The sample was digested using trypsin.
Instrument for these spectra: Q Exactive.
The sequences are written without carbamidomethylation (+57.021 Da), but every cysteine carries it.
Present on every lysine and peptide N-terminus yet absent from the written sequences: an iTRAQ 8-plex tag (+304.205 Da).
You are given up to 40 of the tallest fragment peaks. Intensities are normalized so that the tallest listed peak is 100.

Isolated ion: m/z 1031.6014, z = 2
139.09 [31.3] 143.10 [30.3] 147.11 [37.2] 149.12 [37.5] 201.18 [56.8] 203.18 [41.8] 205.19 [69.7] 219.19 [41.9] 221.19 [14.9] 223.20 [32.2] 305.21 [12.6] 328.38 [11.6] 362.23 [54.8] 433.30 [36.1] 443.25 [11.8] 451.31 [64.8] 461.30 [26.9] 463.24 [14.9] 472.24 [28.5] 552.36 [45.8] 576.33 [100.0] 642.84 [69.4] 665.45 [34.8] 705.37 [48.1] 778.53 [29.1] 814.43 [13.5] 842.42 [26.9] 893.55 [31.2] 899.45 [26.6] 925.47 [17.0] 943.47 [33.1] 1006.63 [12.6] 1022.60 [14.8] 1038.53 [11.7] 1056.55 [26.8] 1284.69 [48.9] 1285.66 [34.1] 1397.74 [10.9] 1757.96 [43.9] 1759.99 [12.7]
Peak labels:
| m/z | ion |
|---|---|
| 451.31 | y1 |
| 552.36 | y2 |
| 665.45 | y3 |
| 778.53 | y4 |
| 893.55 | y5 |
| 1006.63 | y6 |
| 362.23 | b1 |
| 461.30 | b2 |
| 576.33 | b3 |
| 705.37 | b4 |
| 842.42 | b5 |
| 943.47 | b6 |
| 472.24 | b6^2+ |
| 1056.55 | b7 |
| 642.84 | b9^2+ |
| 1397.74 | b10 |
| 925.47 | b6-H2O |
| 463.24 | b6-H2O^2+ |
| 1038.53 | b7-H2O |
| 433.30 | a2 |
| 814.43 | a5 |
| 1022.60 | p-H2O^2+ |
| 443.25 | int(TIID) |
Leading candidate: GVDEHTIIDILTK
Chance of being right: 99%
Modified residues: only the fixed ones
Formula: C78[13C]14H156N22[15N]2O28
Cleavages seen: 12 of 12
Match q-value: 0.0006
From protein: Annexin (A0A9E8K439)
Neutral mass: 2061.188 Da